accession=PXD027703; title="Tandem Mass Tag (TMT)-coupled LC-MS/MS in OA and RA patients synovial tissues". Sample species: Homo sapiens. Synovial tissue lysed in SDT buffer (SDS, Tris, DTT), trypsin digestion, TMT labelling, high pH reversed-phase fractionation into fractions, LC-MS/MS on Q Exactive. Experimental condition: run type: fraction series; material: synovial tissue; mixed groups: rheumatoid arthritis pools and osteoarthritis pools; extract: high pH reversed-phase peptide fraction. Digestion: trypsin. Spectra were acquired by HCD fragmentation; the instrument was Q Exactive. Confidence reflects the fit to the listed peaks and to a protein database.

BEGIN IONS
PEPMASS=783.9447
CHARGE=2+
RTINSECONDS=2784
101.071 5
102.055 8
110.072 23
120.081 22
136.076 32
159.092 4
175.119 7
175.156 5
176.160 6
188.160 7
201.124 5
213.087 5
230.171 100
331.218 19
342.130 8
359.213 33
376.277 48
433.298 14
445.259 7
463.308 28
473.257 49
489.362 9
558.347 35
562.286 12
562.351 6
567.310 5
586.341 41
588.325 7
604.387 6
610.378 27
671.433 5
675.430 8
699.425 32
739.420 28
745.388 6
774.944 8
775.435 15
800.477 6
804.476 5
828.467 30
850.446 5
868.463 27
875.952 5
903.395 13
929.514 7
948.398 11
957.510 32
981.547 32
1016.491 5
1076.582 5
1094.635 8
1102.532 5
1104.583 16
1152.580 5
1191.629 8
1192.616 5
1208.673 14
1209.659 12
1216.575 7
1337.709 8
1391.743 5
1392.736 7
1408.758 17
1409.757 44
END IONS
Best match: [TMT6plex]-ENILEEFSK[TMT6plex] - very high
Elemental formula: C65[13C]8H117N13[15N]2O22
Intensity explained: 67%
Backbone bonds with an ion: 8 of 8
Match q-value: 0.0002
Protein match: Heterogeneous nuclear ribonucleoprotein R (HNRNPR, O43390)
Precursor neutral mass: 1565.875 Da
Stretches of unproven order: none
Peak labels:
mz,ion
230.17,whole tag
473.26,b2
376.28,y1
586.34,b3
558.35,a3
359.21,b1
981.55,y6
957.51,b6
699.43,b4
828.47,b5
463.31,y2
739.42,y4
868.46,y5
610.38,y3
120.08,imm F
331.22,a1
1104.58,b7
775.44,prec-17^2
1208.67,y8
1094.64,y7
774.94,prec-18^2
102.06,imm E
445.26,a2
929.51,a6
800.48,a5
671.43,a4
1076.58,a7
850.45,y5-18